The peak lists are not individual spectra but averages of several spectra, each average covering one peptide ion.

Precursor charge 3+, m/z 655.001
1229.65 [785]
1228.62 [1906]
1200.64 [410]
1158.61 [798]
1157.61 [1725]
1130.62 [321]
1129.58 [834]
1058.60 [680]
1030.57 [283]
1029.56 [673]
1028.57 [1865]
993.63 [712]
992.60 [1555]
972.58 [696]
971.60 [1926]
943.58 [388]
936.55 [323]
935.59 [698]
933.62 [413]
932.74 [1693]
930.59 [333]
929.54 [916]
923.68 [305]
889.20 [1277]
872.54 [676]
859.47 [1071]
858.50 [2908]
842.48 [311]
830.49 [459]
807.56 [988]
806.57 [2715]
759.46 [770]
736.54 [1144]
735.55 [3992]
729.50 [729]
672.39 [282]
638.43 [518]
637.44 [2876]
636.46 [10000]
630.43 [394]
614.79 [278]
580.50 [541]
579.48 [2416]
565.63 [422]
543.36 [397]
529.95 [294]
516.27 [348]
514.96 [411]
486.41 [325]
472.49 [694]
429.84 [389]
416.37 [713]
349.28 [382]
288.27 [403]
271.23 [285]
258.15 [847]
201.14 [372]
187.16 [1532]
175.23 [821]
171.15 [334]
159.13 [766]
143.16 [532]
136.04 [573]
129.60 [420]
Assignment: VSAERGEELGEAVGYQIR
Confidence: 99%
Molecular formula: C83H135N25O30
Calculated mass: 1961.9807 Da
Bond coverage: 14 of 17
Order taken from the database: E4-R5, G6-E7, G14-Y15
Assigned peaks:
159.13	a2
175.23	y1
187.16	b2
258.15	b3
271.23	y2-NH3
288.27	y2
416.37	y3
429.84	b8(2+)
486.41	b9(2+)
514.96	b10(2+)
543.36	b5
579.48	y4 or b11(2+)
614.79	b12(2+)
636.46	y5
637.44	y5 isotope
729.50	b7
735.55	y6
736.54	y6 isotope
806.57	y7
807.56	y7 isotope
858.50	b8
859.47	b8 isotope
889.20	y16(2+)
932.74	y17(2+)
935.59	y8
936.55	y8 isotope
971.60	b9
972.58	b9 isotope
992.60	y9
993.63	y9 isotope
1028.57	b10
1029.56	b10 isotope
1157.61	b11
1158.61	b11 isotope
1228.62	b12
1229.65	b12 isotope

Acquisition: Species: Zea mays. Fragmentation: HCD. Fragment masses are of low resolution, good to about 0.5 m/z.